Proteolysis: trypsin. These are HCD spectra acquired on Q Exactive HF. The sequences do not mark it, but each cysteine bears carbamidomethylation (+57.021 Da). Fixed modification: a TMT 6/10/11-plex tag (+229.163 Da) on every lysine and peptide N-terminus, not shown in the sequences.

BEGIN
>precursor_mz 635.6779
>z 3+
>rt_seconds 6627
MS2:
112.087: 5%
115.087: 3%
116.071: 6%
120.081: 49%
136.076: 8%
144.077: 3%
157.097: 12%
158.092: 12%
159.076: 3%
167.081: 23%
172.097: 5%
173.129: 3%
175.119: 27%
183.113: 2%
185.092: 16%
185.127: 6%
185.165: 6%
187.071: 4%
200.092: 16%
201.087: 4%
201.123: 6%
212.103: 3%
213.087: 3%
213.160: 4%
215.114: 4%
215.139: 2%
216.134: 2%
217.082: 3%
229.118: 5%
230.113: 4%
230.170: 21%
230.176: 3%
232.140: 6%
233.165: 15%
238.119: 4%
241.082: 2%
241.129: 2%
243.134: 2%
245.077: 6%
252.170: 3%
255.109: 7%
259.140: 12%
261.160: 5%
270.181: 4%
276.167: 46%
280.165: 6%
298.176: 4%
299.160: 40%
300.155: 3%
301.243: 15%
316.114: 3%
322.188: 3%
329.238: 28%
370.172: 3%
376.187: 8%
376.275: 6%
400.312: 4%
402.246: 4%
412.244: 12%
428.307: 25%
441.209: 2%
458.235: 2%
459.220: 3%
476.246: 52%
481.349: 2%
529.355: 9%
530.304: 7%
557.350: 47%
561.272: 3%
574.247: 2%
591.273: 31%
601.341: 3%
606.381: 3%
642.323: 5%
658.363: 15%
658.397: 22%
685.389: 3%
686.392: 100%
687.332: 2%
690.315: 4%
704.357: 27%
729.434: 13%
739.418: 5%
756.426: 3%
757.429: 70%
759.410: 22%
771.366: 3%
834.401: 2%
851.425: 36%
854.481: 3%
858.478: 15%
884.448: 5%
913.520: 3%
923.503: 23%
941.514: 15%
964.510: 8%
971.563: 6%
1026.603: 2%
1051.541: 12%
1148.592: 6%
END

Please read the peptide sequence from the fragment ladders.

A neutral mass of 1904.012 Da follows from the precursor at m/z 635.6779 with charge 3+.

y series, read from the C-terminus, beginning at water plus a proton (19.018):
y1 175.119: +156.101 = R
y2 276.167: +101.048 = T
y4 476.246: +200.079 = possibly A + E (order not shown)
y5 591.273: +115.027 = D
y6 704.357: +113.084 = L/I
y7 851.425: +147.068 = F
y8 964.510: +113.085 = L/I
y9 1051.541: +87.031 = S
y10 1148.592: +97.051 = P
The last y ion falls 756.43 short of MH+, which corresponds to a gap of unknown composition

Starting from a proton (1.007), the b series reads from the N-terminus:
b1 329.238: +328.231 = V with the terminal +229.16
b2 428.307: +99.069 = V
b3 557.350: +129.043 = E
b4 686.392: +129.042 = E
b5 757.429: +71.037 = A
b6 854.481: +97.052 = P
b7 941.514: +87.033 = S

The steps fix VVEEAPSLFLD[200.079 Da]TR, where a mass stands for residues that they leave open. Mass does not tell L from I, so L stands for either.

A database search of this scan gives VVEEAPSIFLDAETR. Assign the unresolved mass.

AE weighs 200.080, for the gap of 200.079.
The whole peptide comes to 1904.009 Da, against 1904.012 measured.

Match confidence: 0.99
Labelled peaks: 112.087 [imm. R-NH3] | 120.081 [imm. F] | 157.097 [internal-PS-CO] | 158.092 [y1-NH3] | 159.076 [internal-DA-CO] | 167.081 [internal-PS-H2O] | 173.129 [internal-SI-CO] | 175.119 [y1] | 183.113 [internal-SI-H2O] | 185.092 [internal-PS] | 187.071 [internal-DA] | 201.087 [internal-EA] | 201.123 [internal-SI] | 229.118 [internal-VE] | 230.113 [y4-NH3++] | 230.170 [tag ion] | 233.165 [internal-IF-CO] | 259.140 [y2-NH3] | 261.160 [internal-IF] | 276.167 [y2] | 280.165 [internal-PSI-H2O] | 298.176 [internal-PSI] | 300.155 [internal-LDA] | 301.243 [a1] | 316.114 [internal-DAE] | 329.238 [b1] | 376.187 [internal-FLD] | 400.312 [a2] | 428.307 [b2] | 458.235 [y4-H2O] | 459.220 [y4-NH3] | 476.246 [y4] | 529.355 [a3] | 557.350 [b3] | 574.247 [y5-NH3] | 591.273 [y5] | 658.397 [a4] | 686.392 [b4] | 687.332 [y6-NH3] | 704.357 [y6] | 729.434 [a5] | 739.418 [b5-H2O] | 757.429 [b5] | 834.401 [y7-NH3] | 851.425 [y7] | 854.481 [b6] | 913.520 [a7] | 923.503 [b7-H2O] | 941.514 [b7] | 964.510 [y8] | 1051.541 [y9] | 1148.592 [y10]